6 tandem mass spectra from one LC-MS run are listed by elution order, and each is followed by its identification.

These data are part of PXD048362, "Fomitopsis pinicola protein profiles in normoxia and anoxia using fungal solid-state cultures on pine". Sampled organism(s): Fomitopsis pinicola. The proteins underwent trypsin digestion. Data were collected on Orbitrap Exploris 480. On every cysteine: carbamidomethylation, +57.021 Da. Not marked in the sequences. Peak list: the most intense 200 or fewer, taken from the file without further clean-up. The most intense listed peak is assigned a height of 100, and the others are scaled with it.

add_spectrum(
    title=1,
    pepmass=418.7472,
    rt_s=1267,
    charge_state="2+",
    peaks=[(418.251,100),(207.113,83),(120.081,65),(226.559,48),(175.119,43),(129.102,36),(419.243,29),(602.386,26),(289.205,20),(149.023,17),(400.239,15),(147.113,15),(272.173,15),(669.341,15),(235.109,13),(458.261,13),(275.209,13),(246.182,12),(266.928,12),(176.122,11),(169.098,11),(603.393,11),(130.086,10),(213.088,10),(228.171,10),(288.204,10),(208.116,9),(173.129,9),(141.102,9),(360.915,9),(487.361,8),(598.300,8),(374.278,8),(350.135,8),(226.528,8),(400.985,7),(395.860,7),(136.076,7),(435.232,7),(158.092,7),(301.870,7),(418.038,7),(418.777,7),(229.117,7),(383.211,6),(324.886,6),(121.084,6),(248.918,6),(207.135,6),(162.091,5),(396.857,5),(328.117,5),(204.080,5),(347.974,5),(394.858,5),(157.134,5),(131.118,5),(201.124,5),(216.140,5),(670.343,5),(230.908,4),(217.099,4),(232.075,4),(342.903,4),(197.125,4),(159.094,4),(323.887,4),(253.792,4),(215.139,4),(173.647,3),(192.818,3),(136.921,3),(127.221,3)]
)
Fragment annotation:
- immonium F, 120.08
- immonium F isotope, 121.08
- y1-H2O, 129.10
- y1-NH3, 130.09
- y1, 147.11
- a2, 207.11
- a2 isotope, 208.12
- b2-H2O, 217.10
- b2, 235.11
- y2, 275.21
- b3, 350.14
- y3, 374.28
- y4, 487.36
- y5, 602.39
- y5 isotope, 603.39
Putative peptide: SFDIVKK
Confidence in the match: probable, 95%
Not ruled out: -
Chemical formula: C39H65N9O11

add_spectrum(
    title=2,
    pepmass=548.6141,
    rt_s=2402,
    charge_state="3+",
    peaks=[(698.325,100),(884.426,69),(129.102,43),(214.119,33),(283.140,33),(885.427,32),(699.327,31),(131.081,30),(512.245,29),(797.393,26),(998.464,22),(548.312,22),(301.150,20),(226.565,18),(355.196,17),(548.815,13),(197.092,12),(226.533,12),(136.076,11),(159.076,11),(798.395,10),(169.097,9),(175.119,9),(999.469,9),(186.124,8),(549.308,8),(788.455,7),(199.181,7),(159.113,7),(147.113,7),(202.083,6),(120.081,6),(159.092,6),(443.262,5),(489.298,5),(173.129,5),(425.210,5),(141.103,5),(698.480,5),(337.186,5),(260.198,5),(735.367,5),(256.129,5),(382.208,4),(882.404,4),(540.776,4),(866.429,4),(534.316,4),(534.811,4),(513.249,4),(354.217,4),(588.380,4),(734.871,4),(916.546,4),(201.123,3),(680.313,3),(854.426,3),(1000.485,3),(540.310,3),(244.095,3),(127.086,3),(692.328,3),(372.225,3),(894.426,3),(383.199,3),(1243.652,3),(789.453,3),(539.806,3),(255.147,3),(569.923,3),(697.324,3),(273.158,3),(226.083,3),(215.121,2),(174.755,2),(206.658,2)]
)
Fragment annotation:
- y1-H2O, 129.10
- a2, 131.08
- immonium Y, 136.08
- y1, 147.11
- b2, 159.08
- y2, 260.20
- y4, 489.30
- y9^2, 540.31
- y5, 588.38
- y12-NH3^2, 734.87
- y12-NH3^2 isotope, 735.37
- y7, 788.46
- y7 isotope, 789.45
- y8, 916.55
Putative peptide: SAQDYYKAEVTQIK
Confidence in the match: probable, 90%
Not ruled out: -
Chemical formula: C73H114N18O25
Likely co-fragmented peptide: VNSVWSSYR/2 at m/z 549.27, with y1 175.12, b2 214.12, b3 301.15, y4 512.25, y5 698.33, y6 797.39, y7 884.43, y8 998.46

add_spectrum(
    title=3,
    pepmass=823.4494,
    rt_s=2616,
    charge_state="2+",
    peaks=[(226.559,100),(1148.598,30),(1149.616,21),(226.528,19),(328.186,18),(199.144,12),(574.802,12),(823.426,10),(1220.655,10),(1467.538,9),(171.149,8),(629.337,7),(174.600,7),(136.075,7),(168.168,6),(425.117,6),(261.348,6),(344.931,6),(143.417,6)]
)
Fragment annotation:
- a2, 171.15
- b2, 199.14
- b3, 328.19
- y10^2, 574.80
- y5, 629.34
- y10, 1148.60
Putative peptide: VVEVAPATHLPEEVR
Confidence in the match: probable, 90%
Not ruled out: -
Chemical formula: C73H120N20O23

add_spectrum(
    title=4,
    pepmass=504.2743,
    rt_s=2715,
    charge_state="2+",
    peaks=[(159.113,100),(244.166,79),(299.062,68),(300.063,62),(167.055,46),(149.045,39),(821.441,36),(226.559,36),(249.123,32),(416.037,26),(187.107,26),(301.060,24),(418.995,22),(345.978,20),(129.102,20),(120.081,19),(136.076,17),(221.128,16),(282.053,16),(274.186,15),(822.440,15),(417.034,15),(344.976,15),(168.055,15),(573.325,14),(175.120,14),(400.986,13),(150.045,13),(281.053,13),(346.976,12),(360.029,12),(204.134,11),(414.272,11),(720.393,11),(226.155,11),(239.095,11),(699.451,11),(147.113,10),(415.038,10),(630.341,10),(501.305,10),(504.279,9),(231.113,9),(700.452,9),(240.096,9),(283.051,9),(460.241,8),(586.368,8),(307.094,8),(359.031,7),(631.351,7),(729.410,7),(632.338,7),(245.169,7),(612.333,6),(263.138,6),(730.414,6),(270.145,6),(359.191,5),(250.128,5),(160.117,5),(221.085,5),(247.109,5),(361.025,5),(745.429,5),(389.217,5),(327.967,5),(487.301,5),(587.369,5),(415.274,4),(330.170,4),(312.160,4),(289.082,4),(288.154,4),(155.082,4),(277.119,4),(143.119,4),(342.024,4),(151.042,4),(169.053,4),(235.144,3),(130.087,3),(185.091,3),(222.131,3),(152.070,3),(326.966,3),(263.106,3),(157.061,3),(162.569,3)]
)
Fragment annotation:
- immonium F, 120.08
- y1-H2O, 129.10
- y1-NH3, 130.09
- y1, 147.11
- a2, 159.11
- a2 isotope, 160.12
- b2, 187.11
- y2-H2O, 226.16
- y2, 244.17
- y2 isotope, 245.17
- b3-H2O, 270.15
- b3, 288.15
- y3, 359.19
- y4, 460.24
- y5, 573.33
- y6, 720.39
- y7, 821.44
- y7 isotope, 822.44
Putative peptide: SVTFLTDPK
Confidence in the match: secure, 99%
Not ruled out: -
Chemical formula: C46H74N10O15

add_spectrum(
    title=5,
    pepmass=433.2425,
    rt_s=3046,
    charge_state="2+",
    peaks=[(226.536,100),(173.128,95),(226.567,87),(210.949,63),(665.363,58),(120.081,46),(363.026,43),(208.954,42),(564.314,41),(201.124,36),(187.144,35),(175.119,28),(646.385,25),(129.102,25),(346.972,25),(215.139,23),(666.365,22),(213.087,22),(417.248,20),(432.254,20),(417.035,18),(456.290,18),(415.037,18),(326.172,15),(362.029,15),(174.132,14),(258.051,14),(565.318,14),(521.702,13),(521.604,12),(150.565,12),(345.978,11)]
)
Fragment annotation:
- immonium F, 120.08
- a2, 173.13
- a2 isotope, 174.13
- y1, 175.12
- b2, 201.12
- y3, 417.25
- y4, 564.31
- y4 isotope, 565.32
- y5, 665.36
- y5 isotope, 666.37
Putative peptide: SLTFLER
Confidence in the match: probable, 95%
Not ruled out: -
Chemical formula: C39H64N10O12

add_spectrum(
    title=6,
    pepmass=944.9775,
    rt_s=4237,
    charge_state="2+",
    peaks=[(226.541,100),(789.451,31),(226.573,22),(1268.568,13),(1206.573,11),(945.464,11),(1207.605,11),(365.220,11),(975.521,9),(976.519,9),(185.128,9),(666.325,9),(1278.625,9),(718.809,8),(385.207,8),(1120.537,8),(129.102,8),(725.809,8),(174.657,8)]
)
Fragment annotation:
- y1-H2O, 129.10
- b2, 185.13
- y3, 365.22
- b4, 385.21
- y7, 789.45
- y9, 975.52
- y9 isotope, 976.52
- y11, 1206.57
Putative peptide: LAAELNACAADPEVVAFK
Confidence in the match: probable, 90%
Not ruled out: -
Chemical formula: C83H133N21O27S